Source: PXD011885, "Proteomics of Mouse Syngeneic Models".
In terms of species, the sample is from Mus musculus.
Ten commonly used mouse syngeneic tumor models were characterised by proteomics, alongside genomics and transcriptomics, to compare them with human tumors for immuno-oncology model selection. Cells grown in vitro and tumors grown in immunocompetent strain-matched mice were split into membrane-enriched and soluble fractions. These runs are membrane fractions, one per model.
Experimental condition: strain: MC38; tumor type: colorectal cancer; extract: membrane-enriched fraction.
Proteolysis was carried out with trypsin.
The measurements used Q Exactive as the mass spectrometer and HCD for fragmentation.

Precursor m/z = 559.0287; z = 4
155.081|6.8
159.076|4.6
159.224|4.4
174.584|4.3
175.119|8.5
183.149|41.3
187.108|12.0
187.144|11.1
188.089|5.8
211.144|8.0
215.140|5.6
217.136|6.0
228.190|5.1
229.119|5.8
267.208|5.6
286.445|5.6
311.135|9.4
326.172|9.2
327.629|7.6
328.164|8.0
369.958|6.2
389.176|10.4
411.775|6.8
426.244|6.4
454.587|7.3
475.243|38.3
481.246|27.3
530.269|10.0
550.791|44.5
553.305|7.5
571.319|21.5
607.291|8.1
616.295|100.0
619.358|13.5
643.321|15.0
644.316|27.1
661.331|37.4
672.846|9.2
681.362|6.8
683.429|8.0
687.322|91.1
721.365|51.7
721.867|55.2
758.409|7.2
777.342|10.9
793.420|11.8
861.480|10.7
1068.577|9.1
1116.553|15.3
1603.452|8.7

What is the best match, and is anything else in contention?
QAQYLGMPIN(deam)GPFKPDHYR, probability 0.98

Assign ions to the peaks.
internal-GP: 155.08
y_1: 175.12
internal-PI-CO: 183.15
internal-PI: 211.14
internal-IN(deam): 229.12
b_3-NH3: 311.14
internal-PIN(deam): 326.17
b_3: 328.16
y_3: 475.24
y_12³⁺: 481.25
y_8²⁺: 530.27
y_10-H2O²⁺: 607.29
y_10²⁺: 616.30
b_6-H2O: 643.32
b_6-NH3: 644.32
b_6: 661.33
y_11²⁺: 672.85
y_5: 687.32
y_12²⁺: 721.37
y_12²⁺ M+1: 721.87
y_9: 1116.55

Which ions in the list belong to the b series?
b3 and b6.

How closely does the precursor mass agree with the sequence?
The deviation from the calculated m/z of 559.0269 is +3.2 ppm.